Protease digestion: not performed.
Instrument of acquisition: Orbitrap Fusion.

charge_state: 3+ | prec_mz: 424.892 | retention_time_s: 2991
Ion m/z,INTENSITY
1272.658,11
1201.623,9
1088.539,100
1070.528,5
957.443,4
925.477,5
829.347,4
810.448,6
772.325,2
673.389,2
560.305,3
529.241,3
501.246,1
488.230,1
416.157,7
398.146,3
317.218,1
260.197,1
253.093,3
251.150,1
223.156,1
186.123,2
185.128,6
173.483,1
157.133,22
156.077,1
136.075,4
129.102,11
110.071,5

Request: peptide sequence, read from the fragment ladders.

For the precursor at m/z 424.892 in charge state 3+, the neutral mass is 1271.654 Da.

The y ions, taken from the C-terminus, build up from water plus a proton (19.018):
y2 260.197: +241.179 = maybe K + L/I; order not shown
y3 317.218: +57.021 = G
y5 560.305: +243.087 = maybe D + Q, or E + N, or G + W; order not shown
y6 673.389: +113.084 = L/I
y7 810.448: +137.059 = H
y8 925.477: +115.029 = D
y9 1088.539: +163.062 = Y
y10 1201.623: +113.084 = L/I
From: last y ion; to: whole peptide (MH+); difference: 71.04 = A

Together the steps give ALYDHL[243.087]G[241.179], with each open stretch written as its mass. Mass does not tell L from I, so L stands for either.

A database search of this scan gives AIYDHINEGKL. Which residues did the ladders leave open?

- NE: calculated 243.086, observed 243.087
- KL: calculated 241.179, observed 241.179
Calculated mass 1271.651 Da; observed 1271.654 Da.

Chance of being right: 99%
Assignments: 1088.539 (y9), 157.133 (a2), 1272.658 (precursor), 1201.623 (y10), 416.157 (internal YDH), 810.448 (y7), 185.128 (b2), 110.071 (Imm-H), 1070.528 (y9-18), 925.477 (y8), 136.075 (Imm-Y), 253.093 (internal DH), 529.241 (internal IYDH), 560.305 (y5), 186.123 (internal GK), 673.389 (y6), 317.218 (y3), 251.150 (internal HI), 223.156 (internal HI-28), 260.197 (y2)